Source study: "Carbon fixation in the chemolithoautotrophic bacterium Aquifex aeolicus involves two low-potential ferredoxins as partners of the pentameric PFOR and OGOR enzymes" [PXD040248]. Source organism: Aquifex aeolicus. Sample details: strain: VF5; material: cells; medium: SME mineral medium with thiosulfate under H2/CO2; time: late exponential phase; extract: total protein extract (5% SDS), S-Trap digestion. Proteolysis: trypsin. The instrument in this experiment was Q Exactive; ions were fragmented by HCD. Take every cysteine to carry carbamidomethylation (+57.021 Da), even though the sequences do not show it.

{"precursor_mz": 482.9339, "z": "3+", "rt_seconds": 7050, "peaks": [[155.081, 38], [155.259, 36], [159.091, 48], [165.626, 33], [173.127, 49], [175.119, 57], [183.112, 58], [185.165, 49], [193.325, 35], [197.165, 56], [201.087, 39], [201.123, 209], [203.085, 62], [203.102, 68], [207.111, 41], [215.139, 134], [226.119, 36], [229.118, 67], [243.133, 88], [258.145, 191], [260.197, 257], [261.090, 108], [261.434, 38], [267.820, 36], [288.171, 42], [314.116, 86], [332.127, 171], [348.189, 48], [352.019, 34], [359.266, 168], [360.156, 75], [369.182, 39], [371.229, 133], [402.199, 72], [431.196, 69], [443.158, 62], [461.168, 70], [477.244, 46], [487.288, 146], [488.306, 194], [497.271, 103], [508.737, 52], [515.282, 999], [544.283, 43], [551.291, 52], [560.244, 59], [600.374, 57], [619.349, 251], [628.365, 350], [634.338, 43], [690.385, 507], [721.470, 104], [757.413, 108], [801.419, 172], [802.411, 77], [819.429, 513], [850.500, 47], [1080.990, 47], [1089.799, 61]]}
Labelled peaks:
- 260.197: y2 +LK
- 359.266: y3 +V
- 488.306: y4 +E
- 619.349: y5 +M
- 690.385: y6 +A
- 819.429: y7 +E
- 258.145: b2 +KE
- 402.199: b4 +SG
- 515.282: b5 +L
- 628.365: b6 +I
- 757.413: b7 +E
- 801.419: y7-H2O
- 802.411: y7-NH3
- 497.271: b5-H2O
- 487.288: a5
- 600.374: a6
- 201.087: EA internal
- 201.123: EV-CO internal
- 203.085: AM internal
- 215.139: IE-CO internal
- 229.118: EV internal
- 243.133: IE internal
- 261.090: ME internal
- 314.116: EAM-H2O internal
- 332.127: EAM internal
- 360.156: MEV internal
- 371.229: SGLI internal
- 431.196: AMEV internal
- 461.168: EAME internal
Proposed peptides:
1) KESGLIEAMEVLK (99%)
Mods: none
Formula: C63H111N15O21S
Precursor error: -0.1 ppm
Intensity explained: 79%
Backbone bonds with an ion: 9 of 12
Protein: PhoH-like protein (phoH, O67366)
Position in protein: 284-296
Measured neutral mass: 1445.780 Da
Order not shown by the fragments: K1-E2, S3-G4, L12-K13